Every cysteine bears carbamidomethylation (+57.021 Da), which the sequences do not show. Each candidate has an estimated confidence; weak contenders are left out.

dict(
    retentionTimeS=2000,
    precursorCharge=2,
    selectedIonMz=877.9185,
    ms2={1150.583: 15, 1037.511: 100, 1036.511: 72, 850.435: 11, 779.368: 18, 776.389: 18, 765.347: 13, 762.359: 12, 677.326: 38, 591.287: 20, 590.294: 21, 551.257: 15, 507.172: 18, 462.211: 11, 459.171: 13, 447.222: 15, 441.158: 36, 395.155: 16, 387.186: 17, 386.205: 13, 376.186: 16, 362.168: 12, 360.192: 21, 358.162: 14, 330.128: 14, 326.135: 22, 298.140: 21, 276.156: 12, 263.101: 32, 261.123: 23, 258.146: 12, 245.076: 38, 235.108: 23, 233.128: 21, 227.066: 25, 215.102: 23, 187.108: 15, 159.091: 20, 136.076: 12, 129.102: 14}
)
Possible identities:
* EDVDFLPYVSWQEK 0.99
Modifications: none
Elemental formula: C82H115N17O26
Monoisotopic mass: 1753.8199 Da
Mass error: +1.4 ppm
Intensity explained: 66%
Cleavages seen: 7 of 13
From protein: Protein mono-ADP-ribosyltransferase PARP4 (Parp4, E9PYK3)
Residues: 1194-1207
Protein's organism: Mus musculus
Precursor neutral mass: 1753.822 Da
Residues the ladder does not order: E1-D2, V3-D4, F5-L6, P7-Y8, W11-Q12, E13-K14
Peak labels: 276.156 y2 | 590.294 y4 | 677.326 y5 | 776.389 y6 | 1036.511 y8 | 245.076 b2 | 459.171 b4 | 129.102 y1-H2O | 258.146 y2-H2O | 386.205 y3-H2O | 387.186 y3-NH3 | 227.066 b2-H2O | 326.135 b3-H2O | 441.158 b4-H2O | 187.108 internal VS | 215.102 internal DV | 233.128 internal PY-CO | 235.108 internal DF-CO | 261.123 internal PY | 263.101 internal DF | 330.128 internal DVD | 360.192 internal PYV | 376.186 internal DFL | 447.222 internal PYVS | 136.076 imm. Y | 159.091 imm. W

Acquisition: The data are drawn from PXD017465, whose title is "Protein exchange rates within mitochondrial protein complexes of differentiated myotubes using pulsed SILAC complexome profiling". Sampled organism(s): Mus musculus. Differentiated mouse C2C12 myotubes were pulse-labelled with heavy SILAC amino acids for 6 or 7 hours. Mitochondrial complexes were separated by blue native PAGE and the gel was cut into 48 slices, to measure protein exchange rates within mitochondrial complexes. The sample: strain: C2C12; material: differentiated myotubes, mitochondrial fraction; treatment: pulsed SILAC heavy arginine and lysine; time: 7 hours labelling. Digestion enzyme: trypsin. Peptides were fragmented with HCD and the spectra were recorded on Q Exactive.